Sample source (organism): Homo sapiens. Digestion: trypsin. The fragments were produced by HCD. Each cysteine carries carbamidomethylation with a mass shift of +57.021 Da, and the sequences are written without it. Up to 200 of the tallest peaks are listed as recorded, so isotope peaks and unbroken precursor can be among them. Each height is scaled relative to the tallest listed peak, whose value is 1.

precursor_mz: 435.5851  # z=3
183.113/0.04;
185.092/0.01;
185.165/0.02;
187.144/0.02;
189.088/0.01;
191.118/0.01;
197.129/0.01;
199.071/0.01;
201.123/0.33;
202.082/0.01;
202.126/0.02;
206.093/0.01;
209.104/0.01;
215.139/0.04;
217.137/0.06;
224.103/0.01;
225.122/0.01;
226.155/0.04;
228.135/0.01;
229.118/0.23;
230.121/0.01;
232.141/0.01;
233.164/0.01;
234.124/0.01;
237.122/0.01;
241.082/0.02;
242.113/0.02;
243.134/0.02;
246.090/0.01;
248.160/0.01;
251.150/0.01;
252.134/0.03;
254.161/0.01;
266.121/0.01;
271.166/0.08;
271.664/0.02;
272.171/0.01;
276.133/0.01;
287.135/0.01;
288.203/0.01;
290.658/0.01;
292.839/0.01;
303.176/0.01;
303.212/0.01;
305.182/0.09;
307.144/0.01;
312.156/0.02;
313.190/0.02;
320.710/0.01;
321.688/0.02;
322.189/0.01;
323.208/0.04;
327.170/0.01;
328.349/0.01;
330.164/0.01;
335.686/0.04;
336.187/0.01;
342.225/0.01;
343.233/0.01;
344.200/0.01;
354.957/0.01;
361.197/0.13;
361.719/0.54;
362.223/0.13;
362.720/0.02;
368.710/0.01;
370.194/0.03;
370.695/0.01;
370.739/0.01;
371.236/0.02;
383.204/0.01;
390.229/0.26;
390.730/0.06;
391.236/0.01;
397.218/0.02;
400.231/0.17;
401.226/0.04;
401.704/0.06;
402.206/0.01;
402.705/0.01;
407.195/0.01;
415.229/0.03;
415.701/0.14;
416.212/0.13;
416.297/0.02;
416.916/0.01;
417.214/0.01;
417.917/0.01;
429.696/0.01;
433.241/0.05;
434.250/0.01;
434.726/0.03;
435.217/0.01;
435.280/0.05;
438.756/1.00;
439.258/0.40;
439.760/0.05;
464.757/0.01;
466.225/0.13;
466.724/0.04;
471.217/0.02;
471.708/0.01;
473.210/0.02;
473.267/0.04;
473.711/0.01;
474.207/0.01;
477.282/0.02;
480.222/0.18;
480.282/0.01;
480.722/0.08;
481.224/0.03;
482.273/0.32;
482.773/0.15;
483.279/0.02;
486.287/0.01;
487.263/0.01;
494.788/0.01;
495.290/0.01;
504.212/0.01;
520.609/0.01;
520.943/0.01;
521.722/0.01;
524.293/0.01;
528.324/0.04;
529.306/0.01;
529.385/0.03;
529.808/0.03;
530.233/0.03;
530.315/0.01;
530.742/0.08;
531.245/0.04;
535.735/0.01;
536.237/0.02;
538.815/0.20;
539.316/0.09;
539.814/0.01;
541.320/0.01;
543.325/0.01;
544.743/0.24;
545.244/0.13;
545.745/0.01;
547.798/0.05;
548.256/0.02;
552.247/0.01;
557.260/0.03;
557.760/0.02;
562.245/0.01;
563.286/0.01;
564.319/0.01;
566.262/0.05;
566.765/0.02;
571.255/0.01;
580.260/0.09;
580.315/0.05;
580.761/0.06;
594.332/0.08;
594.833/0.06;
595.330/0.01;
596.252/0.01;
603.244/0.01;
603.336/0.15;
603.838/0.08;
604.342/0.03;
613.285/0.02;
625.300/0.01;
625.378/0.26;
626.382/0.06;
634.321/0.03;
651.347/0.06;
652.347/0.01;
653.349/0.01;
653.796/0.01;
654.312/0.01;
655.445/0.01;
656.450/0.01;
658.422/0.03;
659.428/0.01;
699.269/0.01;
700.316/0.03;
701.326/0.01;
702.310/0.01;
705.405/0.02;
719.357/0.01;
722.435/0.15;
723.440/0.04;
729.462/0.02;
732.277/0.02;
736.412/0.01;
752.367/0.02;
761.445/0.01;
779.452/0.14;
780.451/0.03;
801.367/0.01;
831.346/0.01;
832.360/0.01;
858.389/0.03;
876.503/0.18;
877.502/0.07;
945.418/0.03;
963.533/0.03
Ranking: {"VELSPGPPKPAGR": 0.99}
Modified residues: none | Elemental formula: C58H97N17O17 | Precursor mass error: +6.6 ppm | Bonds covered: 11 of 12 | Protein: Pseudouridylate synthase RPUSD2 (RPUSD2, Q8IZ73) | Residues: 65-77 | Observed mass: 1303.733 Da
Fragment annotation: 438.76 [y9^2]; 361.72 [y7^2]; 439.26 [y9^2 13C]; 201.12 [a2]; 482.27 [y10^2]; 625.38 [y6]; 390.23 [y8^2]; 229.12 [b2]; 538.82 [y11^2]; 876.50 [y9]; 400.23 [y4]; 482.77 [y10^2 13C]; 603.34 [y12^2]; 722.44 [y7]; 779.45 [y8]; 362.22 [y7^2 13C]; 539.32 [y11^2 13C]; 594.33 [y12-18^2]; 603.84 [y12^2 13C]; 877.50 [y9 13C]; 626.38 [y6 13C]; 390.73 [y8^2 13C]; 594.83 [y12-18^2 13C]; 439.76 [y9^2 13C2]; 323.21 [PPK internal]; 215.14 [EL-28 internal]; 723.44 [y7 13C]; 528.32 [y5]; 473.27 [y10-18^2]; 226.16 [PK internal]; 780.45 [y8 13C]; 529.81 [y11-18^2]; 252.13 [PGP internal]; 604.34 [y12^2 13C2]; 963.53 [y10]; 312.16 [ELS-18 internal]; 243.13 [EL internal]; 313.19 [y6^2]; 202.13 [a2 13C]; 477.28 [PGPPK internal]; 242.11 [SPG internal]; 483.28 [y10^2 13C2]; 705.41 [y7-17]; 224.10 [SPG-18 internal]; 530.32 [y11-18^2 13C]; 230.12 [b2 13C]; 595.33 [y12-18^2 13C2]; 391.24 [y8^2 13C2]; 185.09 [SP internal]; 232.14 [y2]; 330.16 [ELS internal]; 225.12 [EL-18 internal]; 539.81 [y11^2 13C2]; 383.20 [y4-17]; 303.18 [y3]